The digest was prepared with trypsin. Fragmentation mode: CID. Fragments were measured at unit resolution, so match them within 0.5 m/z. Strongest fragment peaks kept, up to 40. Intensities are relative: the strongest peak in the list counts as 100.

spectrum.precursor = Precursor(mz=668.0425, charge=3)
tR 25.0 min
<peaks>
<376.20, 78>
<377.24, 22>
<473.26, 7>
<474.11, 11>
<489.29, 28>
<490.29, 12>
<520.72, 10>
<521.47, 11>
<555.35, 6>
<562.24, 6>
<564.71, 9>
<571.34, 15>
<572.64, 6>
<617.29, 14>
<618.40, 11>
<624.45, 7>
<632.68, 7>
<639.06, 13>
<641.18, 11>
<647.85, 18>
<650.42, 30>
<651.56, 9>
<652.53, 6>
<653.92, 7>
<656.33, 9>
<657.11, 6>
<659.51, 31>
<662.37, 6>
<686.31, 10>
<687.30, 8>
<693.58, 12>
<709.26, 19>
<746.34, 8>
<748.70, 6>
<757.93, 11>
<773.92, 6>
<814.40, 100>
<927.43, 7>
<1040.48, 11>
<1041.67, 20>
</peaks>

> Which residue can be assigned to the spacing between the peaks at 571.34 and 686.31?
Observed 114.97, residue mass 115.03, matched to aspartate (D).

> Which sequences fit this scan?
  [TMT6plex]-ELVDPSGLSEEQLK[TMT6plex] (prob. 0.99)

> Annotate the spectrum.
376.20 = y1, 377.24 = y1 13C, 489.29 = y2, 490.29 = y2 13C, 520.72 = b8++, 555.35 = b9-H2O++, 564.71 = b9++, 571.34 = b3, 617.29 = y3, 686.31 = b4, 693.58 = b11++, 746.34 = y4, 814.40 = b13++, 927.43 = b7, 1040.48 = b8

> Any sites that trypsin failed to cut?
There are none.